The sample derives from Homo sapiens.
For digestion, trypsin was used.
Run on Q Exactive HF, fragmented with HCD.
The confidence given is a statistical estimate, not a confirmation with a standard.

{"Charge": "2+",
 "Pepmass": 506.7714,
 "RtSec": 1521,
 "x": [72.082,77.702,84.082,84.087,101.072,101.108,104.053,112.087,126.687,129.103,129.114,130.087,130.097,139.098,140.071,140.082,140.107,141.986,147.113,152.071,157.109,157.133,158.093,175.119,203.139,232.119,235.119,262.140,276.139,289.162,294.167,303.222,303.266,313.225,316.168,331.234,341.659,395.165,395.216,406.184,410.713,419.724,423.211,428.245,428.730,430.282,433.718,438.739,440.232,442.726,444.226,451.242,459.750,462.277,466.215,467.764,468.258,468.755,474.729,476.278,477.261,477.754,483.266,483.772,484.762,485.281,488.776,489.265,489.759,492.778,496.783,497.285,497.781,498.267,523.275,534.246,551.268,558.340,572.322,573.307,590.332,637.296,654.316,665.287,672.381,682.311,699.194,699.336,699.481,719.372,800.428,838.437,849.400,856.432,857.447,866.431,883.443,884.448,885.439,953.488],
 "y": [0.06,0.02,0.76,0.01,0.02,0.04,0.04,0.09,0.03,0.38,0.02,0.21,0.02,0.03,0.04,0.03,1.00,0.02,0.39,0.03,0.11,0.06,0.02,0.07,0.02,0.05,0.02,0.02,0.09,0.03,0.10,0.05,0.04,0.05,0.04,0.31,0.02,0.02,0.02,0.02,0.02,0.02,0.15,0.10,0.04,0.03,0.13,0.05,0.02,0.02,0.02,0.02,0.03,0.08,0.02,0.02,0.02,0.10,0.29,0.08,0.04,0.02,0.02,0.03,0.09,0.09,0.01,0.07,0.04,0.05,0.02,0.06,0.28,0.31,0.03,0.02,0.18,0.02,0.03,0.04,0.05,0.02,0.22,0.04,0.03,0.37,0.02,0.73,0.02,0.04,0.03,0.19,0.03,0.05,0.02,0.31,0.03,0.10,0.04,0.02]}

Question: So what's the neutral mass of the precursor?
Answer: With 1.00728 as the proton mass, (m/z − 1.00728) × 2 = 1011.528 Da.

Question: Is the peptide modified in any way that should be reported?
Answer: Yes, it bears propionylation on K6.

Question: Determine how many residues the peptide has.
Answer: It contains 7 residues.

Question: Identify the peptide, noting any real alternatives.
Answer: RHEQMK[Propionyl]K (prob. 90%)

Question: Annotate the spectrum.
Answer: 84.082 is imm K-NH3 | 101.072 is imm Q | 101.108 is imm K | 104.053 is imm M | 112.087 is imm R-NH3 | 129.103 is y1-H2O+ | 129.114 is a1+ | 130.087 is y1-NH3+ | 147.113 is y1+ | 276.139 is b4++ | 294.167 is b2+ | 313.225 is y2-H2O+ | 331.234 is y2+ | 341.659 is b5++ | 395.165 is internal HEQ | 395.216 is a3+ | 406.184 is b3-NH3+ | 423.211 is b3+ | 433.718 is b6++ | 444.226 is internal QMK[Propionyl] | 462.277 is y3+ | 523.275 is a4+ | 534.246 is b4-NH3+ | 551.268 is b4+ | 572.322 is y4-H2O+ | 573.307 is y4-NH3+ | 590.332 is y4+ | 654.316 is a5+ | 665.287 is b5-NH3+ | 682.311 is b5+ | 719.372 is y5+ | 838.437 is a6+ | 849.400 is b6-NH3+ | 856.432 is y6+ | 866.431 is b6+